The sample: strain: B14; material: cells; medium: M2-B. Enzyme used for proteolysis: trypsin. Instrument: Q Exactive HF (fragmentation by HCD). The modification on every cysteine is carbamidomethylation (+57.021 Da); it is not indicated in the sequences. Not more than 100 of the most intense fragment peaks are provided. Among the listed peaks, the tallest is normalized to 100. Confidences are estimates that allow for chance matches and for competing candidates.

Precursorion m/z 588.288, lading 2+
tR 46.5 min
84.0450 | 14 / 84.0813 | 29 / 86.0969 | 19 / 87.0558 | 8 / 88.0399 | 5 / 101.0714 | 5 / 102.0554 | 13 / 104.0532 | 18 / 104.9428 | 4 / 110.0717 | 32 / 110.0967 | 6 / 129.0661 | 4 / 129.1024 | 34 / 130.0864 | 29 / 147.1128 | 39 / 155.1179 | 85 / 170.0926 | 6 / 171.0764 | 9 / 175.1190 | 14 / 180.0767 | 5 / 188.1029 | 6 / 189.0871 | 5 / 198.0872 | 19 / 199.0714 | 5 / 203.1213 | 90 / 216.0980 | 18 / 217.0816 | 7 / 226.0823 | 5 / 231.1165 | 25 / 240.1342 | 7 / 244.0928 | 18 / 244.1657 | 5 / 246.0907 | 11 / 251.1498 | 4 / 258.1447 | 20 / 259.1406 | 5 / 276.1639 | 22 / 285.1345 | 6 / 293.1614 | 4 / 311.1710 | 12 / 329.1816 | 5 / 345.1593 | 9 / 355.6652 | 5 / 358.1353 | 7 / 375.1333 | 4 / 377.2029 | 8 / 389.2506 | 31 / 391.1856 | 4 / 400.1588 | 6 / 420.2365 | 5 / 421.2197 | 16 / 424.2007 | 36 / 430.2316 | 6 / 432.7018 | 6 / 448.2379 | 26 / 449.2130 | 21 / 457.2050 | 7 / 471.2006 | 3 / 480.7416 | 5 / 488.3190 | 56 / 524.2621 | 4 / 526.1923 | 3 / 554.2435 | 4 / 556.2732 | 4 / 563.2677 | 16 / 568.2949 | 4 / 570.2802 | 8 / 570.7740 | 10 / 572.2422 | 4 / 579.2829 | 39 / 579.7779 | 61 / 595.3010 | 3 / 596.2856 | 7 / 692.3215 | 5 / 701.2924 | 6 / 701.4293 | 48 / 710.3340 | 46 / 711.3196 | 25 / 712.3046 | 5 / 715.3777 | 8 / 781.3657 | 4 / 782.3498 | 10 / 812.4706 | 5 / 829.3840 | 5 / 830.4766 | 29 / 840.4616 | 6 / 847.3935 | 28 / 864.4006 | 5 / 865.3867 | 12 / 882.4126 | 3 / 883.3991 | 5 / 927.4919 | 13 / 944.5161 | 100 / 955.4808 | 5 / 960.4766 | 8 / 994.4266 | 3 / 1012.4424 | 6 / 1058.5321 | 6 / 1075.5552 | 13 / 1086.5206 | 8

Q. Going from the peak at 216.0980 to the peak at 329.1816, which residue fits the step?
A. The observed gap, 113.0836, agrees with the residue mass of leucine or isoleucine (L/I), 113.0841.

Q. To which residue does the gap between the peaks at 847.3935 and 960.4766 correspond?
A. With a residue mass of 113.0841, leucine or isoleucine (L/I) matches the gap of 113.0831.

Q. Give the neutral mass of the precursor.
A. 1174.561 Da; that is (m/z − 1.00728) times 2.

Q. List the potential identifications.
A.
- QSIHFDATEK - 99%

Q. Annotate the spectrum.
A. {"immonium E-H2O": 84.0450, "immonium K-NH3": 84.0813, "immonium L/I": 86.0969, "immonium D": 88.0399, "a1": 101.0714, "immonium E": 102.0554, "immonium H": 110.0717, "y1-H2O": 129.1024, "y1-NH3": 130.0864, "y1": 147.1128, "a2": 188.1029, "b2-H2O": 198.0872, "b2-NH3": 199.0714, "b2": 216.0980, "y2-H2O": 258.1447, "b3-H2O": 311.1710, "b3": 329.1816, "y3": 377.2029, "b7-H2O++": 391.1856, "int. HFD": 400.1588, "y7++": 424.2007, "y4-H2O": 430.2316, "y4": 448.2379, "b4-NH3": 449.2130, "int. HFDA": 471.2006, "y8++": 480.7416, "y9++": 524.2621, "y5": 563.2677, "parent-H2O++": 579.2829, "parent-NH3++": 579.7779, "b5-H2O": 595.3010, "b5-NH3": 596.2856, "y6-H2O": 692.3215, "y6": 710.3340, "b7-H2O": 781.3657, "b7-NH3": 782.3498, "y7-H2O": 829.3840, "y7": 847.3935, "b8-H2O": 882.4126, "b8-NH3": 883.3991, "y8": 960.4766, "b9-NH3": 1012.4424}

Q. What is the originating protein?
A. Ribosomal subunit interface protein (raiA, D8DU26), residues 6 to 15.